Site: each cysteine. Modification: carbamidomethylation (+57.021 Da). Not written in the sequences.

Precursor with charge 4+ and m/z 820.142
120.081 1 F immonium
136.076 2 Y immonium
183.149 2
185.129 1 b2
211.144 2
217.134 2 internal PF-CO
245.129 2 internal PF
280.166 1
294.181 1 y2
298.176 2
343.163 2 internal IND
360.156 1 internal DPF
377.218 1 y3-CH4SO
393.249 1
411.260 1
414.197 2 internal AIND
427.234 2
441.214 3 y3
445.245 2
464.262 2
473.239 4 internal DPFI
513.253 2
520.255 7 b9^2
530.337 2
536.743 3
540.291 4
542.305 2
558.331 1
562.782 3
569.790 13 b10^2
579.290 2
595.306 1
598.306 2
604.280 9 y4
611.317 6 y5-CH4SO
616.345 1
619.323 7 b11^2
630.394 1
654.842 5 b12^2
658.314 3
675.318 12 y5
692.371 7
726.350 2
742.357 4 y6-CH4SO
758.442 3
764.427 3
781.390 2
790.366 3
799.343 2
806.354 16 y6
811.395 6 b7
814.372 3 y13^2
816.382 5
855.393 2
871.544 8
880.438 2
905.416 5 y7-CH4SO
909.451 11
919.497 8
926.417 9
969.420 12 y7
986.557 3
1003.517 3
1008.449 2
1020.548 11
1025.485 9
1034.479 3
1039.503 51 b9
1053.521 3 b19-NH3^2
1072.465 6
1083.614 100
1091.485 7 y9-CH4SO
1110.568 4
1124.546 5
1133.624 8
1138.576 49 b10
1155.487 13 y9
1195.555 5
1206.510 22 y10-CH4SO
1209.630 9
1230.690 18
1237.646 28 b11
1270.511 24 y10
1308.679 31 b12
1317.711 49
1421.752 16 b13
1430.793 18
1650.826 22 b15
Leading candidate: IAEERPDVEVVAINDPFIDGEYMAYM(+15.99)FK
Probability: 0.99
Next best: none
Mods: oxidation on M26
Calculated monoisotopic mass: 3276.5359 Da
Intensity explained: 52%
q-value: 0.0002
Neutral mass: 3276.539 Da
Order taken from the database: I1-A2, E3-D7, V8-E9, N14-D15, P16-I18, G20-E21, F27-K28

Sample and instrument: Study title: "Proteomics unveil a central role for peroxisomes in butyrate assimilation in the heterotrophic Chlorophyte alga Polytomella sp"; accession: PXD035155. The analysed material came from Polytomella sp. SAG 198.80. Conditions of this sample: strain: SAG 198.80; material: cells; medium: HBP medium with butyrate (1 gC/L); time: exponential growth phase. For digestion, trypsin was used. These spectra were measured on Q Exactive HF.